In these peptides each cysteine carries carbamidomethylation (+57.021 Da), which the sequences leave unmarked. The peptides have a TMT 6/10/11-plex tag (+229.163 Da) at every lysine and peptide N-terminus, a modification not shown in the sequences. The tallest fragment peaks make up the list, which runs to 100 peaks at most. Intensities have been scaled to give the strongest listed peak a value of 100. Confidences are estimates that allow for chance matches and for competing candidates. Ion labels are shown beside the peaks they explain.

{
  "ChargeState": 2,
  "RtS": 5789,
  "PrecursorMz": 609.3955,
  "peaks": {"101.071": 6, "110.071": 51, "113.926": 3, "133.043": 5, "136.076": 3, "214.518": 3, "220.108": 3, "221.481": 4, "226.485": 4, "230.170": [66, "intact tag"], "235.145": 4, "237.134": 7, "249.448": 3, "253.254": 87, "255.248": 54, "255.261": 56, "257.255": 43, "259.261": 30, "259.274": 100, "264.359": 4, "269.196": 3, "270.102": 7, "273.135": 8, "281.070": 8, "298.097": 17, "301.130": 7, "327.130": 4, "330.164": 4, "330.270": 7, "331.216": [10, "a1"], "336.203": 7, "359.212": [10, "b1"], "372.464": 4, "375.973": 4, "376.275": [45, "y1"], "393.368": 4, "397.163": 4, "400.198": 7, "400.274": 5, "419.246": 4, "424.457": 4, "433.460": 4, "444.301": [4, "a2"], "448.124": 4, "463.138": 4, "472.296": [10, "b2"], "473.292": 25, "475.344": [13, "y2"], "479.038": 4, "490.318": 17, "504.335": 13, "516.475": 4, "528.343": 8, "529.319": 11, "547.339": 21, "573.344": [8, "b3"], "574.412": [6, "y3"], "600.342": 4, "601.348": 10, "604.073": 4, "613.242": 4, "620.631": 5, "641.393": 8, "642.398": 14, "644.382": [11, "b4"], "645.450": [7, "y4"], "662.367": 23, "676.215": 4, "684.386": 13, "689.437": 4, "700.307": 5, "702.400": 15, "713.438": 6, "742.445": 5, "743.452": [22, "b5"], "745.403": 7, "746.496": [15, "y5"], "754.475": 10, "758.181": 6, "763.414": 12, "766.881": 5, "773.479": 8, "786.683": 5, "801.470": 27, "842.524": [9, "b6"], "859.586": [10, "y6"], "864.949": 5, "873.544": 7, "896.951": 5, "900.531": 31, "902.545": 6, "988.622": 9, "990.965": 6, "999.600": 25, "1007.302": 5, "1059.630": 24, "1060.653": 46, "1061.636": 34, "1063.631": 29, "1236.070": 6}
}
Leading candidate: ELTAVVK (confidence 90%)
Error: -2.6 ppm; Matched intensity: 18%; Bonds covered: 6 of 6; Protein match: C1q domain-containing protein (MGAL_10B033140, A0A8B6DCV4)

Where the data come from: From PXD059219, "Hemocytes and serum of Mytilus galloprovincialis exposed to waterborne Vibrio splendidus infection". Sample species: Mytilus galloprovincialis. Sample conditions: run type: fraction series; material: hemocytes; tmt mix: 5 control and 5 Vibrio splendidus infected pools; fraction: high pH fraction 5. The proteins had been digested by trypsin. Spectrometer: LTQ Orbitrap Elite.